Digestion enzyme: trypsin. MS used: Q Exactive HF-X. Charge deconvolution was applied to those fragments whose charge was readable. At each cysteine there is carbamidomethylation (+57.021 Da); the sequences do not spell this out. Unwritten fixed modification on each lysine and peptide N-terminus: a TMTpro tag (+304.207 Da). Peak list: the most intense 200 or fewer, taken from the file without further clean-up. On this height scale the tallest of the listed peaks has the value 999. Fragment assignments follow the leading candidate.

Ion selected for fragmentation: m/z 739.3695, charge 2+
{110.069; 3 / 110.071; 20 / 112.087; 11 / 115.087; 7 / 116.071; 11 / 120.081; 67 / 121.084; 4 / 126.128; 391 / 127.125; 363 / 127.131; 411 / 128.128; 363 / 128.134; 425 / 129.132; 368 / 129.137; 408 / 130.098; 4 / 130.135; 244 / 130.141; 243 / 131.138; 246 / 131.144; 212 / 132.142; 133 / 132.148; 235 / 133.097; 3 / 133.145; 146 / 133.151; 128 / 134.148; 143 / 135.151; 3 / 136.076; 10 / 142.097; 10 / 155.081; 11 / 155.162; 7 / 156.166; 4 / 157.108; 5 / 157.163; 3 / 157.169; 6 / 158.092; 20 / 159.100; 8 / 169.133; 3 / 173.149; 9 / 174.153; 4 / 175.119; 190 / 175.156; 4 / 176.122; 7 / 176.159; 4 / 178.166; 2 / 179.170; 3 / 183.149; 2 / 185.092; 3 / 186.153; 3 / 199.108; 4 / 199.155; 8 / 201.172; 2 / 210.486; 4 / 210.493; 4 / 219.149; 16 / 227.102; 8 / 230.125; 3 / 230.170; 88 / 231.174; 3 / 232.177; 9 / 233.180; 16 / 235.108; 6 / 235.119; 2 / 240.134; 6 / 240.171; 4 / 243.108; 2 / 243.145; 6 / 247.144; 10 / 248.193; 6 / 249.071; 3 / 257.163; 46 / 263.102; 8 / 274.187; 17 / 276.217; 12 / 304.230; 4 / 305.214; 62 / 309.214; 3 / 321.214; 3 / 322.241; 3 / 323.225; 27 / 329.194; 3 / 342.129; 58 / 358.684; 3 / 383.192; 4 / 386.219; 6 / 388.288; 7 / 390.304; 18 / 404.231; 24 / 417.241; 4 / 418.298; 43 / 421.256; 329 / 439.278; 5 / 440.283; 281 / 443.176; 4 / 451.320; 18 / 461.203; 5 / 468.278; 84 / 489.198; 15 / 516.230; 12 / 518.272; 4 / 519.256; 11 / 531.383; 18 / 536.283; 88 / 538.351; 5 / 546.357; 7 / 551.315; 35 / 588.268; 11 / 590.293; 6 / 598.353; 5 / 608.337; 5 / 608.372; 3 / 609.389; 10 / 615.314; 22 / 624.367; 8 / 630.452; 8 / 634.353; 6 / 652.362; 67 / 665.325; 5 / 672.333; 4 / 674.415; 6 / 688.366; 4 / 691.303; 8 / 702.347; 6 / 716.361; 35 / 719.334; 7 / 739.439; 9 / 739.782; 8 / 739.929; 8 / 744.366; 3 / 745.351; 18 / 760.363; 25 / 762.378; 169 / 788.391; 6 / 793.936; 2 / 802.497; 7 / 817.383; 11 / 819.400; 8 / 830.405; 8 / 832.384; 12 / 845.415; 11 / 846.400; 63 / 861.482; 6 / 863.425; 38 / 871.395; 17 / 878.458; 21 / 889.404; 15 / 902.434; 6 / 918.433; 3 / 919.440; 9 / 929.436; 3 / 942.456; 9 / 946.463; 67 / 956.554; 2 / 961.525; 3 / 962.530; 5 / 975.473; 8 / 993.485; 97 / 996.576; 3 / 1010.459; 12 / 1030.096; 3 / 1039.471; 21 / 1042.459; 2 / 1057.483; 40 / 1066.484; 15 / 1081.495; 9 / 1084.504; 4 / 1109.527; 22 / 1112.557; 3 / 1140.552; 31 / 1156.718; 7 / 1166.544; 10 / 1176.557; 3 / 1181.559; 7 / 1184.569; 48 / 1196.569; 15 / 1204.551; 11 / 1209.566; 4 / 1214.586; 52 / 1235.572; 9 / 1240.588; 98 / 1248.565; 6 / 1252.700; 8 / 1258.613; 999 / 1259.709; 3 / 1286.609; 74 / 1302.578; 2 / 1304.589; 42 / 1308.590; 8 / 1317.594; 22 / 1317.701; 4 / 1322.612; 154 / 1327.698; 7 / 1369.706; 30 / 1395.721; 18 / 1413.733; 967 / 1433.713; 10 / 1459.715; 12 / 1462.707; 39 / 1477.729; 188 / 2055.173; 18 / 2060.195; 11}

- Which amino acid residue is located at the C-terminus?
  Residue: arginine (R).

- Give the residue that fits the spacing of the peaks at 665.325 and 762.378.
  The difference is 97.053, which corresponds to proline (P), residue mass 97.053.

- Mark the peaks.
  175.119 is y1 +R | 274.187 is y2 +V | 421.256 is y3 +F | 536.283 is y4 +D | 665.325 is y5 +E | 762.378 is y6 +P | 863.425 is y7 +T | 1010.459 is y8 +M(ox) | 468.278 is b1 +Y | 615.314 is b2 +M(ox) | 716.361 is b3 +T | 942.456 is b5 +PE | 1057.483 is b6 +D | 1204.551 is b7 +F | 157.108 is y1-H2O | 158.092 is y1-NH3 | 257.163 is y2-NH3 | 404.231 is y3-NH3 | 518.272 is y4-H2O | 519.256 is y4-NH3 | 744.366 is y6-H2O | 745.351 is y6-NH3 | 845.415 is y7-H2O | 846.400 is y7-NH3 | 946.463 is y8-CH4SO | 551.315 is b2-CH4SO | 652.362 is b3-CH4SO | 878.458 is b5-CH4SO | 993.485 is b6-CH4SO | 1039.471 is b6-H2O | 1140.552 is b7-CH4SO | 440.283 is a1 | 688.366 is a3 | 1176.557 is a7 | 1477.729 is p | 342.129 is internal PED | 443.176 is internal TPED | 489.198 is internal PEDF | 588.268 is internal PEDFV | 112.087 is Imm-R-NH3 | 120.081 is Imm-F | 136.076 is Imm-Y | 305.214 is intact tag | 126.128 is tag reporter | 127.125 is tag reporter | 127.131 is tag reporter | 128.128 is tag reporter | 128.134 is tag reporter | 129.132 is tag reporter | 129.137 is tag reporter | 130.135 is tag reporter | 130.141 is tag reporter | 131.138 is tag reporter | 131.144 is tag reporter | 132.142 is tag reporter | 132.148 is tag reporter | 133.145 is tag reporter | 133.151 is tag reporter | 134.148 is tag reporter | 135.151 is tag reporter | 121.084 is Imm-F iso1 | 176.122 is y1 iso1

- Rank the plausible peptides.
  YM(ox)TPEDFVR
Reliability: 99%